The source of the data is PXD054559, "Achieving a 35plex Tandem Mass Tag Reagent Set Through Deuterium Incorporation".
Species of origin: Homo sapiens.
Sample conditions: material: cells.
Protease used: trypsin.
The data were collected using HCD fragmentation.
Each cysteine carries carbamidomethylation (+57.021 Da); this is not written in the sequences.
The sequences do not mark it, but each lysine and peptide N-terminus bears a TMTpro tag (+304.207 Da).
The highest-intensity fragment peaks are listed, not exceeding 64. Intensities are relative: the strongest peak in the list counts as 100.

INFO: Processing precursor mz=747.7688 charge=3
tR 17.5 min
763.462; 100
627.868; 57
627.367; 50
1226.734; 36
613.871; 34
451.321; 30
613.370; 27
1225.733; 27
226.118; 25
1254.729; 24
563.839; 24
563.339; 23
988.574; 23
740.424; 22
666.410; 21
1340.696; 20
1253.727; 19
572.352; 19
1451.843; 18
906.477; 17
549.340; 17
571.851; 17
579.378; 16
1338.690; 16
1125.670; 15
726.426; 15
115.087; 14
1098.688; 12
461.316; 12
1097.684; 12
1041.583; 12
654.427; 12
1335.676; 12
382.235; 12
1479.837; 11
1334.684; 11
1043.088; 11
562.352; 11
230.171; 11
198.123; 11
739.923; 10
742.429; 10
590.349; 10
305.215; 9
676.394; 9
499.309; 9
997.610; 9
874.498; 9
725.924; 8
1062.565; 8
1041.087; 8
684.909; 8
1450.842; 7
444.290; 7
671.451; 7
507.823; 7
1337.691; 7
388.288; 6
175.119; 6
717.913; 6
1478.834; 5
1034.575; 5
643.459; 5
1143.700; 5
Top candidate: RPLPTQQQPQPSQK
Chance of being right: 0.99
Next best: n/a
Modified residues: only the fixed ones
Elemental formula: C86[13C]14H167N25[15N]4O28
Calculated mass: 2240.2886 Da
Mass error: -1.8 ppm
Matched intensity: 55%
Bond coverage: 9 of 13
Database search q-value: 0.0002
Order not shown by the fragments: P2-L3, P4-Q6, P9-Q10
Ions assigned:
763.462  y4
627.868  b8++ M+1
627.367  b8++
1226.734  a8 M+1
451.321  y1
1225.733  a8
1254.729  b8 M+1
563.839  b7++ M+1
563.339  b7++
988.574  y6
666.410  y3
1253.727  b8
579.378  y2
1125.670  b7
461.316  b1
654.427  b3-NH3
382.235  y4++
562.352  y2-NH3
739.923  b10++
305.215  whole tag
499.309  b6++
997.610  b6
874.498  y5-NH3
1450.842  a10
671.451  b3
1478.834  b10
643.459  a3